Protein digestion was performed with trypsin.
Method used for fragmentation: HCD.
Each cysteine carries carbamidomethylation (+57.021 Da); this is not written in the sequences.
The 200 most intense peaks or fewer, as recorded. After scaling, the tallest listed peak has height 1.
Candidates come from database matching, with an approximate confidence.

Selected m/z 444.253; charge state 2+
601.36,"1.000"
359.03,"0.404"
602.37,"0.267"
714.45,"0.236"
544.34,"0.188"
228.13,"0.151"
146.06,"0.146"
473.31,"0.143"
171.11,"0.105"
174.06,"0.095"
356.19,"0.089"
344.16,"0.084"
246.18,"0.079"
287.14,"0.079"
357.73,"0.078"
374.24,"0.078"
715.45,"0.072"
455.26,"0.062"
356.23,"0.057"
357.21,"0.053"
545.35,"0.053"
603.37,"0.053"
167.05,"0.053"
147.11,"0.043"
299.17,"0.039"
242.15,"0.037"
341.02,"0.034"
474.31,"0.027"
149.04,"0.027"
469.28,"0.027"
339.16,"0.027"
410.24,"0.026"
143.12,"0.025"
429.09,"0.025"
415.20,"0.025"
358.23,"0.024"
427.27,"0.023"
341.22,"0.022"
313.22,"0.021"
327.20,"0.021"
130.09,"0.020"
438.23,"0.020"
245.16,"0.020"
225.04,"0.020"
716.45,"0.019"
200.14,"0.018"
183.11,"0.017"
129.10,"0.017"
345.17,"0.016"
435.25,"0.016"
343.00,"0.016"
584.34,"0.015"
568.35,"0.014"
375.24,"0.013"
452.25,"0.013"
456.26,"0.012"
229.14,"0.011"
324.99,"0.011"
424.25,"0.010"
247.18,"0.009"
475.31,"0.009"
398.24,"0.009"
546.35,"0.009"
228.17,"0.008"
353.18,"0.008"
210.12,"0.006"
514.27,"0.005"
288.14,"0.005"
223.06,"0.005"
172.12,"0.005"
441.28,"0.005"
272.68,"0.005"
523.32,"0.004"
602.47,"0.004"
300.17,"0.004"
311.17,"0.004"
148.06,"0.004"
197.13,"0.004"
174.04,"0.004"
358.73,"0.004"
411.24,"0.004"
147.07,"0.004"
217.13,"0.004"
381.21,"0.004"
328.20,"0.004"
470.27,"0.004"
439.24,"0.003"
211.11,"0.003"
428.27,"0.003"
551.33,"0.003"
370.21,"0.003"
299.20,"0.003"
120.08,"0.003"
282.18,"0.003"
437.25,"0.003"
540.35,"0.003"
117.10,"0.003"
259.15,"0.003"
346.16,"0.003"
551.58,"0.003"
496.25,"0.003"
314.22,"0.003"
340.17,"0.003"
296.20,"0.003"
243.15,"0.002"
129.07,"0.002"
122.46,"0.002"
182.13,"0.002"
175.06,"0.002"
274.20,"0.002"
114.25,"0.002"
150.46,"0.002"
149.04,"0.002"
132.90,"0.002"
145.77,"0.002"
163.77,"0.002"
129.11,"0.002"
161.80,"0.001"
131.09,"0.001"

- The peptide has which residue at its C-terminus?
  Lysine, K.

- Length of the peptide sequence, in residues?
  It contains 8 residues.

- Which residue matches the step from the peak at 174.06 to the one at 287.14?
  The spacing of 113.08 matches leucine or isoleucine (L/I), whose residue mass is 113.08.

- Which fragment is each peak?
  147.11 (y_1+) | 246.18 (y_2+) | 374.24 (y_3+) | 473.31 (y_4+) | 544.34 (y_5+) | 272.68 (y_5++) | 601.36 (y_6+) | 714.45 (y_7+) | 357.73 (y_7++) | 174.06 (b_1+) | 287.14 (b_2+) | 344.16 (b_3+) | 415.20 (b_4+) | 514.27 (b_5+) | 129.10 (y_1-H2O+) | 130.09 (y_1-NH3+) | 228.17 (y_2-H2O+) | 356.23 (y_3-H2O+) | 357.21 (y_3-NH3+) | 584.34 (y_6-NH3+) | 496.25 (b_5-H2O+) | 146.06 (a_1+) | 259.15 (a_2+) | 435.25 (prec-H2O++) | 129.07 (internal GA) | 143.12 (internal LG-CO) | 171.11 (internal LG) | 200.14 (internal VQ-CO) | 228.13 (internal VQ) | 242.15 (internal LGA) | 299.17 (internal AVQ) | 327.20 (internal VQV) | 341.22 (internal LGAV) | 356.19 (internal GAVQ) | 398.24 (internal AVQV) | 131.09 (y_1-NH3+ iso1) | 147.07 (a_1+ iso1) | 172.12 (internal LG iso1) | 175.06 (b_1+ iso1) | 229.14 (internal VQ iso1) | 243.15 (internal LGA iso1) | 247.18 (y_2+ iso1) | 288.14 (b_2+ iso1) | 300.17 (internal AVQ iso1) | 345.17 (b_3+ iso1) | 358.23 (y_7++ iso1) | 358.73 (y_7++ iso2) | 375.24 (y_3+ iso1) | 474.31 (y_4+ iso1) | 475.31 (y_4+ iso2) | 545.35 (y_5+ iso1) | 546.35 (y_5+ iso2) | 602.37 (y_6+ iso1) | 603.37 (y_6+ iso2) | 715.45 (y_7+ iso1) | 716.45 (y_7+ iso2)

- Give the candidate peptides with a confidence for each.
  {"[+42.0106]-MLGAVQVK": "99%"}

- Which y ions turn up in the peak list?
  y1, y2, y3, y4, y5, y6 and y7.

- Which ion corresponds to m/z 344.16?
  m/z 344.16: b_3+, the first 3 residues (MLG), charge 1+.